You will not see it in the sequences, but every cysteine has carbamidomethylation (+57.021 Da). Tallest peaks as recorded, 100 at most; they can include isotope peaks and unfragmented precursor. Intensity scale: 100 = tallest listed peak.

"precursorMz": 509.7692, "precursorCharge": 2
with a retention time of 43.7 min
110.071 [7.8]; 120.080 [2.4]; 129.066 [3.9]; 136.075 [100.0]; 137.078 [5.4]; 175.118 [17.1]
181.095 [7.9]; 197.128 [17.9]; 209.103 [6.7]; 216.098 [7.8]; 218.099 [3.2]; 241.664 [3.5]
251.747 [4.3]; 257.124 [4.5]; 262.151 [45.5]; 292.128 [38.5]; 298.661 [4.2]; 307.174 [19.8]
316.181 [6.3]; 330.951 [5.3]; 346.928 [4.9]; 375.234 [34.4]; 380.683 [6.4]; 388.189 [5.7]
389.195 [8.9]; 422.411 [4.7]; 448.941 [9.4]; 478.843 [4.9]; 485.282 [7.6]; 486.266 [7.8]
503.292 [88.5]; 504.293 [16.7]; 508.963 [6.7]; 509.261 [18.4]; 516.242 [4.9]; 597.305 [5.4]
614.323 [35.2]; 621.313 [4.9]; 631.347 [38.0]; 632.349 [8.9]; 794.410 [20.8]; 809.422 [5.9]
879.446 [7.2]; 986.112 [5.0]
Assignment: [Gln->pyro-Glu]-QIYQQLSR
Est. probability: 0.99
Calculated monoisotopic mass: 1017.5243 Da
Precursor mass error: -0.5 ppm
Matched intensity: 79%
Backbone bonds with an ion: 6 of 7
Assigned peaks:
136.075	Imm-Y
137.078	Imm-Y 13C
175.118	y1
197.128	a2
257.124	internal QQ
262.151	y2
292.128	internal YQ
307.174	y5-18^2
316.181	y5^2
375.234	y3
388.189	b3
389.195	y6-17^2
485.282	y4-18
486.266	y4-17
503.292	y4
504.293	y4 13C
516.242	b4
614.323	y5-17
631.347	y5
632.349	y5 13C
794.410	y6

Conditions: The biological source of the sample is Homo sapiens. Proteolysis: trypsin. Fragmentation by HCD.